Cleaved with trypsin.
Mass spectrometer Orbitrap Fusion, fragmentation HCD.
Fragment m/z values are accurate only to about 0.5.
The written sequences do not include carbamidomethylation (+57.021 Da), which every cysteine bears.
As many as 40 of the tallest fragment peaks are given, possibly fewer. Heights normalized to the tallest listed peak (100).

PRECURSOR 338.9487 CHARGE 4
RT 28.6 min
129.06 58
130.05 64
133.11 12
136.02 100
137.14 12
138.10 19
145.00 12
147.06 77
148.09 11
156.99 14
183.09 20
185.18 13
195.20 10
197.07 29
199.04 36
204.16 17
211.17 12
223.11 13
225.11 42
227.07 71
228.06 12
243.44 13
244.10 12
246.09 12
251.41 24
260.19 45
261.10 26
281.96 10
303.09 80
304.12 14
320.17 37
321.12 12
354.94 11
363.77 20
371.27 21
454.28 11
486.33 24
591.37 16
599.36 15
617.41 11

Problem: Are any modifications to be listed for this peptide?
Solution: No, none.

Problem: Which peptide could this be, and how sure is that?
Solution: YRPLSHLPEIK (prob. 99%)

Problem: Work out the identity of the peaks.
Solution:
  147.06 y1
  260.19 y2
  195.20 y3++
  486.33 y4
  599.36 y5
  320.17 b2
  617.41 b5
  129.06 y1-H2O
  371.27 y3-H2O
  303.09 b2-NH3
  136.02 Y immonium

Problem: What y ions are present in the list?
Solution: y1, y2, y3, y4 and y5.

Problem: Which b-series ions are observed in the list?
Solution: b2 and b5.